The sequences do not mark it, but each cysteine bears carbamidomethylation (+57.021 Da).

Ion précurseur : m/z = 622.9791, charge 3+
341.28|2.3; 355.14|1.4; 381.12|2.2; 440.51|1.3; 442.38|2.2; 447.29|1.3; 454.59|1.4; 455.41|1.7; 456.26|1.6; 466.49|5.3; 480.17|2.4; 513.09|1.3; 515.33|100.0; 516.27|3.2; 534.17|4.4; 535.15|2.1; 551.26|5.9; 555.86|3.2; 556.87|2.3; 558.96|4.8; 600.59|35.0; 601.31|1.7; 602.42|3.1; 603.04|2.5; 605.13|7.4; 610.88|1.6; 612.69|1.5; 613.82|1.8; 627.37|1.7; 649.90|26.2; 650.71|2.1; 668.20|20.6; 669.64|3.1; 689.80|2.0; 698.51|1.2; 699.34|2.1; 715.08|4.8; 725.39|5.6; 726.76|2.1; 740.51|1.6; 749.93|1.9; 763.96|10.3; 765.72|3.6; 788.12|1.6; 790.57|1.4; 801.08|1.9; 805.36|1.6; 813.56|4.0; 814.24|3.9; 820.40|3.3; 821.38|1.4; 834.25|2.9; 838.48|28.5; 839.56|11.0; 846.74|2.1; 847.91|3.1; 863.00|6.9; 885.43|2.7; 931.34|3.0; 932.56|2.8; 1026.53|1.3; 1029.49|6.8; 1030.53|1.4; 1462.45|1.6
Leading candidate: AAVVDLVGLPS(+79.97)GEVDAFK, 0.99
Modified residues: phosphorylation on S11; Monoisotopic mass: 1865.9176 Da; Intensity explained: 72%; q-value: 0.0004; Order taken from the database: D5-L6, P10-V14, D15-K18
Explained peaks: 480.17 = y4; 1029.49 = y9; 515.33 = y9++; 600.59 = y11++ +GL; 649.90 = y12++ +V; 763.96 = y14++ +DL; 813.56 = y15++ +V; 863.00 = y16++ +V; 341.28 = b4; 668.20 = b7 +DLV; 725.39 = b8 +G; 838.48 = b9 +L; 834.25 = y8-H3PO4; 931.34 = y9-H3PO4; 715.08 = y14-H3PO4++; 814.24 = y16-H3PO4++; 820.40 = b9-H2O; 821.38 = b9-H2O M+1; 839.56 = b9 M+1; 1030.53 = y9 M+1

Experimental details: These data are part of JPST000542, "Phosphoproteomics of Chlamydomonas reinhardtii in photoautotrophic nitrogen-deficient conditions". The study asks which phosphorylation events depend on the kinase TAR1 in Chlamydomonas reinhardtii under photoautotrophic nitrogen-deficient conditions with air containing 5% CO2. Wild type, the tar1-1 mutant and a third line (C1, probably a complemented line) were sampled at 0, 0.5 and 6 h, with four replicates each, for phosphoproteomics. Enzyme: trypsin. Data acquired on LTQ Orbitrap. Fragments were measured at unit resolution, so match them within 0.5 m/z.